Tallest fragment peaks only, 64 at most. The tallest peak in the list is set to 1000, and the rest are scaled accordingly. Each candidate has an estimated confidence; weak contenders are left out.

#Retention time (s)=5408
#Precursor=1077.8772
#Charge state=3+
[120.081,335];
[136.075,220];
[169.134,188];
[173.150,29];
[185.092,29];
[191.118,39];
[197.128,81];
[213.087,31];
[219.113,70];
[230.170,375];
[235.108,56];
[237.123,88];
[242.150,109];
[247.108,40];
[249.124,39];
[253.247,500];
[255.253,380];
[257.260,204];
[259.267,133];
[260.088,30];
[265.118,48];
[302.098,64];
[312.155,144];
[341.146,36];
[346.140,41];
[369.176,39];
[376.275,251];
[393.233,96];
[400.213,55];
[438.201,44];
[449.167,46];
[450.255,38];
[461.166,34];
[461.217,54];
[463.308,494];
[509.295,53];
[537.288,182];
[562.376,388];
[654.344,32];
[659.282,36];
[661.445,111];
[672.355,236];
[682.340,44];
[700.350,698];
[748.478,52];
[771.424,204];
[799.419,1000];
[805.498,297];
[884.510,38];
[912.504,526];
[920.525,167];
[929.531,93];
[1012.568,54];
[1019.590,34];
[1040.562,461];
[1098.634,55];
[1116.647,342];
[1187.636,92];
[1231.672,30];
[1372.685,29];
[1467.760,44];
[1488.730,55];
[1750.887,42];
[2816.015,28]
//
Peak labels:
120.081 → immonium F
136.075 → immonium Y
169.134 → int PV-28
185.092 → int DP-28
191.118 → int FA-28
197.128 → int PV
213.087 → int DP
219.113 → int FA
230.170 → tag ion
237.123 → int TY-28
242.150 → int LQ
247.108 → int TY-18
249.124 → int FT
260.088 → int DGS
265.118 → int TY
302.098 → int ADD
312.155 → int DPV
369.176 → int PVDG
376.275 → y(1)
393.233 → b(1)
449.167 → int FADD
450.255 → b(2)
463.308 → y(2)
509.295 → a(3)
537.288 → b(3)
562.376 → y(3)
661.445 → y(4)
672.355 → a(4)
682.340 → b(4)-18
700.350 → b(4)
748.478 → y(5)
771.424 → a(5)
799.419 → b(5)
805.498 → y(6)
884.510 → a(6)
912.504 → b(6)
920.525 → y(7)
1012.568 → a(7)
1019.590 → y(8)
1040.562 → b(7)
1098.634 → y(9)-18
1116.647 → y(9)
1187.636 → b(8)
1231.672 → y(10)
1488.730 → b(11)
Plausible peptides:
* (tmt)-YGSYVLQFADDFTYTDPVDGSVVSK(tmt) (prob. 0.99)
Mass error: +1.0 ppm | Share of listed intensity explained: 81% | Cleavages seen: 19 of 24 | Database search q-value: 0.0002 | Source protein: Phosphoglucomutase, chloroplastic (PGMP, Q9SM59) | Location: 527-551 | Observed mass: 3230.610 Da

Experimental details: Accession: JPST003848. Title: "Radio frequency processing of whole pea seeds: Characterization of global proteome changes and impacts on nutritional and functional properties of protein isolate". Source organism: Lathyrus oleraceus subsp. oleraceus. Experimental condition: material: seed protein isolate. The digesting enzyme was trypsin. Tandem mass spectra were obtained on Q Exactive.